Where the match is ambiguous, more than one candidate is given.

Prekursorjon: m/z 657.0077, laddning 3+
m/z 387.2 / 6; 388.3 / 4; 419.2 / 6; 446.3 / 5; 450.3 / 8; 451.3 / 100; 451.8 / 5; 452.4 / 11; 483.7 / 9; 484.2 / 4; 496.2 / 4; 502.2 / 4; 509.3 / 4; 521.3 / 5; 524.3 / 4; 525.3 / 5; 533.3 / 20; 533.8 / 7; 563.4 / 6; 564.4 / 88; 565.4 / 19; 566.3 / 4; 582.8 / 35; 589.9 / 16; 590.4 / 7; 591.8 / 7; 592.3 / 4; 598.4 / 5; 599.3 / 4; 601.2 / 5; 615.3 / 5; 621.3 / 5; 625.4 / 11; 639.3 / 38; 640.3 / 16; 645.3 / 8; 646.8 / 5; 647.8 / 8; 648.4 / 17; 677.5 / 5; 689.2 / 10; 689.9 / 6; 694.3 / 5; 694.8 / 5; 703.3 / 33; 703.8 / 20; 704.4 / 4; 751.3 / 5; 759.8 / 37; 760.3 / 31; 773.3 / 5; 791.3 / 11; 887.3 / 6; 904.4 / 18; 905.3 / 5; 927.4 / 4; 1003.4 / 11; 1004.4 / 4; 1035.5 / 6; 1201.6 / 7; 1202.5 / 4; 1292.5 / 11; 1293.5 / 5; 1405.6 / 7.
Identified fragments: 451.3 y1; 564.4 y2; 759.8 b13 2+; 703.3 b12 2+; 533.3 y6 2+ or a5; 565.4 y2 M+1; 904.4 b8; 589.9 y7 2+; 791.3 b7; 1003.4 b9; 1292.5 b11; 483.7 y5 2+; 1405.6 b12; 887.3 b8-NH3; 387.2 b7-H2O 2+; 905.3 b8 M+1; 646.8 b11 2+; 773.3 b7-H2O; 1293.5 b11 M+1; 677.5 y3; 694.3 b12-H2O 2+; 1004.4 b9 M+1; 502.2 b9 2+
Interpretation: SEETNTEIVEC[Carbamidomethyl]ILK[TMTpro]
Confidence: almost certain
Formula: C77[13C]7H142N18[15N]2O31S | Theoretical neutral mass: 1968.0046 Da | Precursor mass error: -1.7 ppm | Matched intensity: 55% | Backbone bonds with an ion: 6 of 13 | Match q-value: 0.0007 | From protein: Proliferation marker protein Ki-67 (MKI67, P46013) | Position in protein: 893-906 | Species: Homo sapiens | Measured neutral mass: 1968.001 Da | Stretches of unproven order: S1-E7, E10-C11

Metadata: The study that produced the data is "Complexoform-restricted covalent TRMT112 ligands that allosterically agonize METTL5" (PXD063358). The sample was sourced from Homo sapiens. Conditions of this sample: strain: Ramos; material: cells; extract: streptavidin enrichment of probe-labelled proteins (protein-directed ABPP); method: TMT multiplex, MS3, Orbitrap; multiplexed conditions: DMSO or competitors FWG-1A, FWG-1B, FWG-2A, FWG-2B (50 µM, 3 h) followed by alkyne probes FWG-3A, FWG-3B, FWG-4A, FWG-4B (10 µM, 1 h); fraction: 04. Digestion: trypsin. Ions fragmented via CID. Fragments were measured at unit resolution, so match them within 0.5 m/z.